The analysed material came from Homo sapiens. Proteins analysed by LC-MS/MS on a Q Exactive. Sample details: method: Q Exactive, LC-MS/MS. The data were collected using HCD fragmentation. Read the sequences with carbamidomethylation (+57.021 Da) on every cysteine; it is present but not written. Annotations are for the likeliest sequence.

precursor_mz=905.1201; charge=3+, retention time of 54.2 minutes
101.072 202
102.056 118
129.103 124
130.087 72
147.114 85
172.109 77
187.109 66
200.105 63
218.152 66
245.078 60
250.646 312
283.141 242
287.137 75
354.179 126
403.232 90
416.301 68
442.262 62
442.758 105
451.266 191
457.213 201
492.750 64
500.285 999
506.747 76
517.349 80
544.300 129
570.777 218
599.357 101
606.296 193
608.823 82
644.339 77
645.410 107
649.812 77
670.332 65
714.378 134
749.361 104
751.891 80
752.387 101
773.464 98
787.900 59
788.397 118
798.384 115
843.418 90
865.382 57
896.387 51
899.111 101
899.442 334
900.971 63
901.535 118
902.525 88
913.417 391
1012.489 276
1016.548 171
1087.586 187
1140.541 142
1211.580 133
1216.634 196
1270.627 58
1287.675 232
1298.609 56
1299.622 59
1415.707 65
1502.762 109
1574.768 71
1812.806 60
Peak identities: 147.11 = y1; 416.30 = y3; 517.35 = y4; 645.41 = y5; 773.46 = y6; 901.54 = y7; 451.27 = y7++; 1016.55 = y8; 1087.59 = y9; 544.30 = y9++; 1216.63 = y10; 608.82 = y10++; 1287.68 = y11; 644.34 = y11++; 1502.76 = y13; 751.89 = y13++; 900.97 = y16++; 670.33 = b7; 798.38 = b8; 913.42 = b9; 457.21 = b9++; 1012.49 = b10; 506.75 = b10++; 1140.54 = b11; 570.78 = b11++; 1211.58 = b12; 606.30 = b12++; 1298.61 = b13; 649.81 = b13++; 749.36 = b15++; 1812.81 = b18; 129.10 = y1-H2O; 130.09 = y1-NH3; 442.26 = y7-H2O++; 442.76 = y7-NH3++; 1270.63 = y11-NH3; 896.39 = b9-NH3; 101.07 = a2; 899.11 = precursor-H2O+++; 899.44 = precursor-NH3+++; 172.11 = int QA-CO; 200.11 = int QA; 287.14 = int QAS; 102.06 = Imm-E; 752.39 = y13++ M+1; 1299.62 = b13 M+1
Candidate: AGQARDAQDVQASQAEADQQQTRLK, 99%
PTMs: none; Chemical formula: C108H181N39O43; Monoisotopic mass: 2712.3175 Da; Mass error: +7.7 ppm; Intensity explained: 67%; Backbone bonds with an ion: 17 of 24; Organism: Homo sapiens; Observed mass: 2712.338 Da; Order not fixed by the main ion series: A1-A7, R23-L24